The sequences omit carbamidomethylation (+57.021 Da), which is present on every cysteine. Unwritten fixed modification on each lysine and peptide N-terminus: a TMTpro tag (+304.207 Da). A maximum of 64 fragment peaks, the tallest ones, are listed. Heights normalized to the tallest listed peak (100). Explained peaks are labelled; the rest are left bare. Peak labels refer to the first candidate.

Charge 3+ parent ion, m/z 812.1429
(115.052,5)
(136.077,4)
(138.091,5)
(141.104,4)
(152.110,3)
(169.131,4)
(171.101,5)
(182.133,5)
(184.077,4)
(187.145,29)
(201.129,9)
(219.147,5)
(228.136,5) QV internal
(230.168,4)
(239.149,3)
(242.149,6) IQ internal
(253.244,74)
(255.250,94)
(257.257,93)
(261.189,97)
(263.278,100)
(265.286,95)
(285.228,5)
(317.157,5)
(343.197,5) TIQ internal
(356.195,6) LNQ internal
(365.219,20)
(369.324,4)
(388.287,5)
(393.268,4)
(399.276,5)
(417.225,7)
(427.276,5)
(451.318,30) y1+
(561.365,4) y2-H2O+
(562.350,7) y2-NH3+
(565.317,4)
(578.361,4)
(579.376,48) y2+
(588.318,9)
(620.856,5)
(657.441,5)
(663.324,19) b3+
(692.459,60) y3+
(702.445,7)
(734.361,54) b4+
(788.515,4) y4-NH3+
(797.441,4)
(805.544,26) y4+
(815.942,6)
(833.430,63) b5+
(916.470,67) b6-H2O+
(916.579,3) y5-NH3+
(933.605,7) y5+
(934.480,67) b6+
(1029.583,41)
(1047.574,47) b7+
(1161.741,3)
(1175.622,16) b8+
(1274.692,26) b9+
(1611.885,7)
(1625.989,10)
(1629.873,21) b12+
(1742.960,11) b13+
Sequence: ENDAVTIQVLNQLIQK (0.99)
Elemental formula: C95[13C]14H186N24[15N]4O33; Mass error: -0.8 ppm; Matched intensity: 43%; Bond coverage: 12 of 15; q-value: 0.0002; Neutral mass: 2433.407 Da

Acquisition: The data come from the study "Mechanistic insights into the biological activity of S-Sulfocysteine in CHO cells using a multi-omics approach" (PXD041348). Species sampled: Cricetulus griseus. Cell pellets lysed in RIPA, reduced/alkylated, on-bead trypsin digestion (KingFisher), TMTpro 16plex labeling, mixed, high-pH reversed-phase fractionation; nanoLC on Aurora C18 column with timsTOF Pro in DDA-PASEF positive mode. Recorded for this sample: run type: fraction series; strain: CHO-K1 GS; material: cells; extract: tryptic peptides, high pH reversed-phase fraction; fraction: fraction 4. Proteolytic enzyme: trypsin. For these measurements the instrument was timsTOF Pro.